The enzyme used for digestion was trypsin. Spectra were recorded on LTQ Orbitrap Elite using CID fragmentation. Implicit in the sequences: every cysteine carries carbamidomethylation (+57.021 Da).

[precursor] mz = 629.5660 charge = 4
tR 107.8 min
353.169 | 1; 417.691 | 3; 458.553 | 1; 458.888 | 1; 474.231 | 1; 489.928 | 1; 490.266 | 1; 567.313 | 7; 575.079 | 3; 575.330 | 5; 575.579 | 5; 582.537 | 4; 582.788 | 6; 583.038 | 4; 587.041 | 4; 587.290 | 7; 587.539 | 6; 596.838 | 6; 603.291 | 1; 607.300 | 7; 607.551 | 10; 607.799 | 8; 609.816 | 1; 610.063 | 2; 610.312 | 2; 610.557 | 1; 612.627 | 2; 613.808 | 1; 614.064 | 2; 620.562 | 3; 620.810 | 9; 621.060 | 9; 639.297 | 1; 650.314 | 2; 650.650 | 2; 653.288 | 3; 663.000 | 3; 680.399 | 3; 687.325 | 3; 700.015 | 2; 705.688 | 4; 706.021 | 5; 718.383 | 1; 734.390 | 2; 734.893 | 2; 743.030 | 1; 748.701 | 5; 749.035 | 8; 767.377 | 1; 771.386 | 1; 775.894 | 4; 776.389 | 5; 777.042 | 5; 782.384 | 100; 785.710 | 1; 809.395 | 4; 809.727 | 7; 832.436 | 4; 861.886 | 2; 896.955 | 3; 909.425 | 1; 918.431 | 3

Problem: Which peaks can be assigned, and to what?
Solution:
y(5): 567.31
y(6): 680.40
y(10)^2: 596.84
y(12)^2: 718.38
y(13)^2: 775.89
y(14)^2: 832.44
y(15)^2: 896.96
y(17)^3: 663.00
y(18)^3: 705.69
y(19)^3: 748.70
y(20)^3: 782.38
y(20)^4: 587.04
b(15)^2: 861.89
b(16)^2: 918.43
b(16)^3: 612.63
b(17)^3: 650.31
y(13)-NH3^2: 767.38
b(7)-H2O^2: 353.17
b(8)-H2O^2: 417.69
b(9)-H2O^2: 474.23
b(12)-H2O^2: 653.29
b(16)-H2O^2: 909.43
y(20)^4 iso1: 587.29
y(20)^4 iso2: 587.54
b(17)^3 iso1: 650.65
y(18)^3 iso1: 706.02
y(19)^3 iso1: 749.04

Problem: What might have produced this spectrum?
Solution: AVTEQGHELS(fo)NEERNLLSVAYK [very likely, 90%]